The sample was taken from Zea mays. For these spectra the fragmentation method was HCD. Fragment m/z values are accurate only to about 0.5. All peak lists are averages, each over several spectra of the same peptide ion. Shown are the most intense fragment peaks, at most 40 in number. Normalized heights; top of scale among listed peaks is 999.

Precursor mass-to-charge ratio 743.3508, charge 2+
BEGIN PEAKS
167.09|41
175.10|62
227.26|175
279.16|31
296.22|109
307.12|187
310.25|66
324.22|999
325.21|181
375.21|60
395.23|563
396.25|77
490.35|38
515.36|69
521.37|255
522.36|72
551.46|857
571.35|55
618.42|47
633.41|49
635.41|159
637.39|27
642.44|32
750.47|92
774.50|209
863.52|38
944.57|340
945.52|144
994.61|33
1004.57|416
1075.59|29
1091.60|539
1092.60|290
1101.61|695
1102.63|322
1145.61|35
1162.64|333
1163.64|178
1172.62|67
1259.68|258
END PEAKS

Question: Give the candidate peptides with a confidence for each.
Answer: WHAPMIDNPNYK [near certain]

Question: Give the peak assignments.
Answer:
310.25 → y2
521.37 → y4
635.41 → y5
750.47 → y6
863.52 → y7
994.61 → y8
1091.60 → y9
1162.64 → y10
324.22 → b2
395.23 → b3
618.42 → y5-NH3
1145.61 → y10-NH3
296.22 → a2
396.25 → b3 isotope
522.36 → y4 isotope
1092.60 → y9 isotope
1163.64 → y10 isotope

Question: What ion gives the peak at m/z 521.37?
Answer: What appears at m/z 521.37 is y4, namely the last 4 residues (PNYK), charge 1+.